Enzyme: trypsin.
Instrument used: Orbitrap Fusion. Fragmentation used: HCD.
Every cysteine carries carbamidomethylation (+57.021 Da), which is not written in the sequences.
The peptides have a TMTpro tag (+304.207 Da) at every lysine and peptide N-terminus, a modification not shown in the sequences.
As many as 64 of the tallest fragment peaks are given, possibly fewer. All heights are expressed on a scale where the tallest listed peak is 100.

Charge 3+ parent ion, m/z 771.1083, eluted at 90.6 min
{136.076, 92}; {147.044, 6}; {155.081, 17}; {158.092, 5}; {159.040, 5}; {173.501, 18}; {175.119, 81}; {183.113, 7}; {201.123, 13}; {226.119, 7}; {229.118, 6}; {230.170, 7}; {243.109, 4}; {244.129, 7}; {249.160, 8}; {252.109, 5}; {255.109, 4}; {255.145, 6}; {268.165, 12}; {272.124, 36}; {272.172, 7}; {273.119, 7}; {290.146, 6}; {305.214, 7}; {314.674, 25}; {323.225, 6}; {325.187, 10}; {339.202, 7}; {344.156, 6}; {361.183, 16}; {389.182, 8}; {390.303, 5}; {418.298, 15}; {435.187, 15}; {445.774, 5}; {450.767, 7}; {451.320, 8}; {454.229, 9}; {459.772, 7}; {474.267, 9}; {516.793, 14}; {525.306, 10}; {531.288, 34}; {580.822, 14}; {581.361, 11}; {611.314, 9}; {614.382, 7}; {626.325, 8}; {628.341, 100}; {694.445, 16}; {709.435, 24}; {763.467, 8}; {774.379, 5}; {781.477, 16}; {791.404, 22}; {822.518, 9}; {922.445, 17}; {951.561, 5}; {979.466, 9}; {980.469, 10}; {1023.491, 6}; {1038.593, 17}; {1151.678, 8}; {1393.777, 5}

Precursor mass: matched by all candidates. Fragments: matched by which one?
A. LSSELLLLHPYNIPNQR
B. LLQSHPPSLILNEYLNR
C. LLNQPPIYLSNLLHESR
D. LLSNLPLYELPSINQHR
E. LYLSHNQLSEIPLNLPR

Result: E, LYLSHNQLSEIPLNLPR.

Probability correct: 0.99
Assigned peaks: [(175.119, "y1"), (272.172, "y2"), (709.435, "y6"), (822.518, "y7"), (951.561, "y8"), (1038.593, "y9"), (1151.678, "y10"), (1393.777, "y12"), (418.298, "b1"), (581.361, "b2"), (694.445, "b3"), (781.477, "b4"), (459.772, "b5++"), (516.793, "b6++"), (580.822, "b7++"), (158.092, "y1-NH3"), (255.145, "y2-NH3"), (763.467, "b4-H2O"), (450.767, "b5-H2O++"), (390.303, "a1"), (183.113, "LS-H2O internal"), (201.123, "LS internal"), (243.109, "NQ internal"), (252.109, "HN internal"), (325.187, "PLN internal"), (136.076, "immonium Y"), (305.214, "whole tag")]